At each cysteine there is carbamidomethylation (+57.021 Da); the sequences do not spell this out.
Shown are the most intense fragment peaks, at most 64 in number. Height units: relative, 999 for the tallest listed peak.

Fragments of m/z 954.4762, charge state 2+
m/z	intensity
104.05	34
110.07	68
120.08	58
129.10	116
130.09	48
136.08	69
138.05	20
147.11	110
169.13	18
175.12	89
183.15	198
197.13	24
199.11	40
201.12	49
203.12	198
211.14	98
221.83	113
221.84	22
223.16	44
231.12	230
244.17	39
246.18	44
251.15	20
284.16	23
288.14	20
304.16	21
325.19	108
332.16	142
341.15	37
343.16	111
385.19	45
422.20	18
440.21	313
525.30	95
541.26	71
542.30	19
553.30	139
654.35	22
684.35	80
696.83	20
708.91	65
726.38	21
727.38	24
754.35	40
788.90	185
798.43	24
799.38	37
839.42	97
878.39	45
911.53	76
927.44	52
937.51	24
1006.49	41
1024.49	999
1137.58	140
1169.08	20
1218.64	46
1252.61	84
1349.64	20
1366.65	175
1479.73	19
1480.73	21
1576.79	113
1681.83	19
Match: MVTPINDLPGADTSSYVK [high, 99%]
Mods: none; Precursor error: +1.7 ppm; Bonds covered: 11 of 17; Protein match: Gamma-adducin (ADD3, Q9UEY8); Protein's organism: Homo sapiens; Measured neutral mass: 1906.938 Da; Order taken from the database: M1-V2, G10-D12, T13-Y16
Peak annotations:
104.05: imm M
129.10: y1-H2O
130.09: y1-NH3
136.08: imm Y
147.11: y1
183.15: PI-CO internal
199.11: TP internal
201.12: VT internal
203.12: a2
211.14: PI internal
231.12: b2
246.18: y2
325.19: PIN internal
332.16: b3
341.15: PGAD internal
343.16: IND internal
440.21: PIND internal
542.30: b5
553.30: PINDL internal
684.35: y6
754.35: b7-NH3
788.90: y15++
839.42: y16++
927.44: y9
1006.49: y10-H2O
1024.49: y10
1137.58: y11
1252.61: y12
1366.65: y13
1479.73: y14
1480.73: y14 iso1
1576.79: y15

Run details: The sample derives from Homo sapiens. Peptides were fragmented with HCD.